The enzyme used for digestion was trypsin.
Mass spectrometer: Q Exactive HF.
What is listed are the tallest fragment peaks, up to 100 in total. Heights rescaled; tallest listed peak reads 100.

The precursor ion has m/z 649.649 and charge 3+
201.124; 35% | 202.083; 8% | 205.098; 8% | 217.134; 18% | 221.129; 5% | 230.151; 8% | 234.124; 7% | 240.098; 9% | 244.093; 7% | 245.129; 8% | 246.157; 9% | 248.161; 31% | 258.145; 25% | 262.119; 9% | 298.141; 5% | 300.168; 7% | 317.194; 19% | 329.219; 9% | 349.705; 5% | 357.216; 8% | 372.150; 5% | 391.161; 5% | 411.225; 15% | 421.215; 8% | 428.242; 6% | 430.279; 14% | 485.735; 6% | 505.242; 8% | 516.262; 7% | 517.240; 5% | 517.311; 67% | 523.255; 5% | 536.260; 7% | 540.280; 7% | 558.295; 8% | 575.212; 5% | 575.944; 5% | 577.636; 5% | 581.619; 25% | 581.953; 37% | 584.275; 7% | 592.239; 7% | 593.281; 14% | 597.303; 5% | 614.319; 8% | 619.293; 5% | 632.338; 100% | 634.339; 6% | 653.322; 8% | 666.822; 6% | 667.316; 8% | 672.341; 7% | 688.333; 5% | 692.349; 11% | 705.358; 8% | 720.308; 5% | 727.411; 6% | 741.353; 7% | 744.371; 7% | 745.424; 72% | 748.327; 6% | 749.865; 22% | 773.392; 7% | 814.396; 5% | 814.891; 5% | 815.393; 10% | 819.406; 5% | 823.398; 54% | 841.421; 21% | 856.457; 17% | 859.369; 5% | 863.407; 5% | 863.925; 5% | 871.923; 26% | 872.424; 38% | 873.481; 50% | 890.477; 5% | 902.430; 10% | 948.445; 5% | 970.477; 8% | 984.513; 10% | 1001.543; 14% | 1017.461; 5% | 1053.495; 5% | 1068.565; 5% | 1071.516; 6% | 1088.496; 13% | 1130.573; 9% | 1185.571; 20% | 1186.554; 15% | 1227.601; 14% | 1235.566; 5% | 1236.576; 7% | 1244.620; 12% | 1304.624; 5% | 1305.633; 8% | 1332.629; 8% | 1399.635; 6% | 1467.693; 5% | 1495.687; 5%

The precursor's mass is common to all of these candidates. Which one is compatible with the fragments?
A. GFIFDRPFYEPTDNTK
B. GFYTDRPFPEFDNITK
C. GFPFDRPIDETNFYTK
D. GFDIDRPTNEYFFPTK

Option C. The number of matched b and y ions is 4 for A, 3 for B, 14 for C and 6 for D.

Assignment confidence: 0.99
Interpreted peaks: [(823.398, "y13++"), (872.424, "y14++ isotope"), (581.953, "y14+++ isotope"), (248.161, "y2"), (871.923, "y14++"), (581.619, "y14+++"), (749.865, "y12++"), (411.225, "y3"), (1227.601, "y10"), (692.349, "y11++"), (815.393, "y13-NH3++ isotope"), (902.430, "y7"), (230.151, "y2-H2O"), (205.098, "b2"), (558.295, "y4"), (540.280, "y4-H2O"), (773.392, "y6"), (741.353, "y12-NH3++"), (516.262, "int. PFDR"), (672.341, "y5"), (814.891, "y13-NH3++"), (1017.461, "y8"), (863.407, "y14-NH3++"), (814.396, "y13-H2O++"), (523.255, "b9++")]